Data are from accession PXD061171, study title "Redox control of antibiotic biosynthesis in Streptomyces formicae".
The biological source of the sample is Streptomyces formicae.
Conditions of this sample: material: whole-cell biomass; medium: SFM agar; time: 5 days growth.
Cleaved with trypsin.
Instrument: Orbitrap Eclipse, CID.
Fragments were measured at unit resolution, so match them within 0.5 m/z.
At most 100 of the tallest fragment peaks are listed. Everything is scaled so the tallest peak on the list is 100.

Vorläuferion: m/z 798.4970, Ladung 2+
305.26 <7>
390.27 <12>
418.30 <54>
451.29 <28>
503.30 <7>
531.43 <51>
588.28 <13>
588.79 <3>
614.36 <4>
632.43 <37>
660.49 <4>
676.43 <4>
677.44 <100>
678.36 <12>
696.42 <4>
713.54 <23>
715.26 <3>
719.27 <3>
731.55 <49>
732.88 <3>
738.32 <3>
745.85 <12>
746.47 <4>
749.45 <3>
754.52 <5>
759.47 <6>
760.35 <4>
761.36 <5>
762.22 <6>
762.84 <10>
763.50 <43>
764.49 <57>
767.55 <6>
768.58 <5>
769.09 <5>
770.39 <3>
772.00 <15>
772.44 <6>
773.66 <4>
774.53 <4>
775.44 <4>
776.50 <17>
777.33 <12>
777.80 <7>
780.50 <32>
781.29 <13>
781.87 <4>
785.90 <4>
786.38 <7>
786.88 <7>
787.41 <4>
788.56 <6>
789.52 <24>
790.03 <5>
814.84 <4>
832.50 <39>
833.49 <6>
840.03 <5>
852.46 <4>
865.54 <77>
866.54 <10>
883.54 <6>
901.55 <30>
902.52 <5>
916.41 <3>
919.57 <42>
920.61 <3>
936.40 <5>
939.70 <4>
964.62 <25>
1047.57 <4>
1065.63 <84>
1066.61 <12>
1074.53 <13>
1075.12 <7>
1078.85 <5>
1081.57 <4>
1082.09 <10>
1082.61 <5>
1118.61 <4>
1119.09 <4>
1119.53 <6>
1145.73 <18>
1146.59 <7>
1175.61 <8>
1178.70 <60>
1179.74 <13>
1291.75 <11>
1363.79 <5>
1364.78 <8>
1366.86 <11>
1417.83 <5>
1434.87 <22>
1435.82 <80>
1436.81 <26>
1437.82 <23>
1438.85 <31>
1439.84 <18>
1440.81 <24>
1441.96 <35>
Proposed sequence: [+304.2071]-LITVTSPEK[+304.2071] (prob. 99%)
PTMs: a TMTpro tag on the N-terminus and a TMTpro tag on K9; Chemical formula: C60[13C]14H128N12[15N]4O21; Precursor mass error: +0.2 ppm; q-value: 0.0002; From protein: UTP--glucose-1-phosphate uridylyltransferase (KY5_0696c, A0A291Q2M0); Location: 56-64; Stretches of unproven order: P7-E8
Peak labels: a1 (390.27), b1 (418.30), y1 (451.29), b2 (531.43), b3-H2O (614.36), b3 (632.43), y3-NH3 (660.49), y3 (677.44), y3 isotope (678.36), b4-H2O (713.54), b4 (731.55), y4-H2O (746.47), y4 (764.49), parent-H2O^2+ (789.52), b5 (832.50), b5 isotope (833.49), y5 (865.54), y5 isotope (866.54), b6-H2O (901.55), b6-H2O isotope (902.52), b6 (919.57), b6 isotope (920.61), y6 (964.62), y7-H2O (1047.57), y7 (1065.63), y7 isotope (1066.61), b8 (1145.73), b8 isotope (1146.59), y8 (1178.70), y8 isotope (1179.74)